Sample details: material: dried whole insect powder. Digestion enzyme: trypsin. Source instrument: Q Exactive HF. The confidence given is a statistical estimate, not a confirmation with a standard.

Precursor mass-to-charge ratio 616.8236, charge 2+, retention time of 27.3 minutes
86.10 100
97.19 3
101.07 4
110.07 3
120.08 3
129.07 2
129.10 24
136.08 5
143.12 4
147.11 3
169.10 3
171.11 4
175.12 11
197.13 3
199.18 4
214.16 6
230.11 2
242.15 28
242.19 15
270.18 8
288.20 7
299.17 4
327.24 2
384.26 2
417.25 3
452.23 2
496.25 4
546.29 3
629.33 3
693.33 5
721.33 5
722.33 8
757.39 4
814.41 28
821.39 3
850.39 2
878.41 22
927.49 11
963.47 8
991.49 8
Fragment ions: y1 (175.12), y2 (288.20), y3 (417.25), y4 (546.29), y5 (693.33), y6 (821.39), y7 (878.41), y8 (991.49), y8²⁺ (496.25), b2 (129.07), b3 (242.15), y5-CH4SO (629.33), y6-CH4SO (757.39), y7-CH4SO (814.41), y8-CH4SO (927.49), a2 (101.07), a3 (214.16), int GI-CO (143.12), int GI (171.11), int LGQ (299.17), imm L/I (86.10)
Best candidate: AGILGQM[Oxidation]EELR
Confidence: secure, 99%
Could also be: -
Modified residues: oxidation on M7 | Elemental formula: C51H89N15O18S | Intensity explained: 72% | Bond coverage: 9 of 10 | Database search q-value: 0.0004 | Protein match: Myosin heavy chain isoform L (Mhc, A0A1B1NJ80) | Protein positions: 774-784 | Residues whose order the peaks leave open: A1-G2